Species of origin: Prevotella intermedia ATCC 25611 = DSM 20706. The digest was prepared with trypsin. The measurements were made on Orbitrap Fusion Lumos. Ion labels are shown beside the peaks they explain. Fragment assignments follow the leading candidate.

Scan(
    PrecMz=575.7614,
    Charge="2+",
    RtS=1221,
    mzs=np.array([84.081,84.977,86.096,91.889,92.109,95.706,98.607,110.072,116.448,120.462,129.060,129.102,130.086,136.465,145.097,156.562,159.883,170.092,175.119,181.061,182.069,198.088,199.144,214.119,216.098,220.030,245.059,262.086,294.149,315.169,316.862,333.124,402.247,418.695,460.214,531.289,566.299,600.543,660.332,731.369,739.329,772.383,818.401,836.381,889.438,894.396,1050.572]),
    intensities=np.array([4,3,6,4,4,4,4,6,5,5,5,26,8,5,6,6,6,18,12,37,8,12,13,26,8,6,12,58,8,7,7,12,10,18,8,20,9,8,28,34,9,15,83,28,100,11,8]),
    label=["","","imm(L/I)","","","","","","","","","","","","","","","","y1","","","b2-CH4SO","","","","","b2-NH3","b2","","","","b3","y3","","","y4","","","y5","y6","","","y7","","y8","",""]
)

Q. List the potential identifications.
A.
#1 NM[+15.9949]ASAEENLR - confident, 99%

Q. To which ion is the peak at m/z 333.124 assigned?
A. Identity of m/z 333.124: b3 - the first 3 residues (NMA), charge 1+.

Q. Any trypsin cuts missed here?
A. Zero.